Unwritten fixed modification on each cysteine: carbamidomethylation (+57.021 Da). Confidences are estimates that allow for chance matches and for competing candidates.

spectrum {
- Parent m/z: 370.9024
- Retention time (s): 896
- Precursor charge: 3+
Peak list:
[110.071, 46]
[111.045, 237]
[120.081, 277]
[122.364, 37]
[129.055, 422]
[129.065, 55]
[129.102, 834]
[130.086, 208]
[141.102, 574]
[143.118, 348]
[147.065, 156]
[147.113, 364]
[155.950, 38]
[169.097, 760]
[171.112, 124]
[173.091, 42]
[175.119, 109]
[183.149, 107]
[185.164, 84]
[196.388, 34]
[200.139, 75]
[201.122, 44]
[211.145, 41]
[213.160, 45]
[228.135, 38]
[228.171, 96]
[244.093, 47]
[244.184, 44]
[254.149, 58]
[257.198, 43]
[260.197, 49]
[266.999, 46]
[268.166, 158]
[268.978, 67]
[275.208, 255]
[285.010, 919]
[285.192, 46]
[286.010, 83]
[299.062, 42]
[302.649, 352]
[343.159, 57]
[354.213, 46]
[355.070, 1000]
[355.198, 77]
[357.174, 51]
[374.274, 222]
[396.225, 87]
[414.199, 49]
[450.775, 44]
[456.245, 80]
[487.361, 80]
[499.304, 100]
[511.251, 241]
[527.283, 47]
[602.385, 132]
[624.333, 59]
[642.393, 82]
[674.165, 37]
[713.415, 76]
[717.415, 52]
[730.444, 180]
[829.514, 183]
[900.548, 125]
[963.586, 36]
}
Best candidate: IPAVQDLVKK
Certainty: 99%
PTMs: none
Chemical formula: C51H91N13O14
Theoretical neutral mass: 1109.6808 Da
Mass error: +4.1 ppm
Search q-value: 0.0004
Source protein: Uncharacterized protein (LOC100825296, I1HKJ4)
Precursor neutral mass: 1109.685 Da
Residues whose order the peaks leave open: none
Annotated peaks: y1 (147.11), y2 (275.21), y3 (374.27), y4 (487.36), y4^2 (244.18), y5 (602.39), y6 (730.44), y7 (829.51), y8 (900.55), y8^2 (450.78), y9^2 (499.30), b2 (211.15), b6 (624.33), y1-H2O (129.10), y1-NH3 (130.09), y2-H2O (257.20), y6-NH3 (713.42), a2 (183.15), internal-PAV (268.17), internal-VQD (343.16), internal-QDL (357.17), internal-PAVQ (396.23), internal-AVQD (414.20), internal-VQDL (456.25), internal-PAVQD (511.25)

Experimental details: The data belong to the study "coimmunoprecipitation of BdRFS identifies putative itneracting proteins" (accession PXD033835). This one is from Brachypodium distachyon. Conditions of this sample: material: leaf; health: healthy; extract: co-immunoprecipitation eluate, in-gel trypsin digest. Digestion enzyme: trypsin. The instrument was Q Exactive HF, and the fragmentation method was HCD.